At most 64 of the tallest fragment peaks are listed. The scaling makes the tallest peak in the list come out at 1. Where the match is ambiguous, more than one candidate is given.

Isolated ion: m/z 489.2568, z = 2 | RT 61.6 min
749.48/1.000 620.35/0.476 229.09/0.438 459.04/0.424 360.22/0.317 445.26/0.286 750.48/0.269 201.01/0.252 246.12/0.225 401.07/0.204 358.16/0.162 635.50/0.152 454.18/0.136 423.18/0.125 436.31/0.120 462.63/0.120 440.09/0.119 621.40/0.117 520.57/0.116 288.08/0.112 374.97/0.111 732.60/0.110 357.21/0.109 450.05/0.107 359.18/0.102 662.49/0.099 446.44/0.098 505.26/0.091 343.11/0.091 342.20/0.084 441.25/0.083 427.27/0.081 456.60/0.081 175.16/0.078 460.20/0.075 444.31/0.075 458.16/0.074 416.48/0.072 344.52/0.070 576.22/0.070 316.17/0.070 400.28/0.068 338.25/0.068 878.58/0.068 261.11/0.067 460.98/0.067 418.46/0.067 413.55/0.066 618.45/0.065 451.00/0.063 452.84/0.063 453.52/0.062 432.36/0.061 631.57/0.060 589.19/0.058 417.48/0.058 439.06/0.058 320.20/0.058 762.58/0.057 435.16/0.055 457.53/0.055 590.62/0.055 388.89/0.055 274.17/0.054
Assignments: 175.16 [y1 +R], 246.12 [y2 +A], 360.22 [y3 +N], 620.35 [y5 +FI], 749.48 [y6 +E], 878.58 [y7 +E], 229.09 [b2 +VE], 358.16 [b3 +E], 505.26 [b4 +F], 618.45 [b5 +I], 342.20 [y3-H2O], 343.11 [y3-NH3], 621.40 [y5 iso1], 750.48 [y6 iso1]
Top candidate: VEEFINAR [99%]
Monoisotopic mass: 976.4978 Da; Matched intensity: 41%; Cleavages seen: 7 of 7; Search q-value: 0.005; Measured neutral mass: 976.499 Da; Residues whose order the peaks leave open: none

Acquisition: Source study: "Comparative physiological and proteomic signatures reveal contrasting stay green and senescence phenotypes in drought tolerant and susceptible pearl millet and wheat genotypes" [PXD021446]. Organisms in this study: Triticum aestivum and [Pennisetum] glaucum subsp. monodii. Experimental condition: extract: total protein, SDS-PAGE pre-fractionated, in-gel tryptic digest. Peptides were generated by digestion with trypsin. Measured on LTQ Orbitrap Elite (CID). Fragment masses are of low resolution, good to about 0.5 m/z.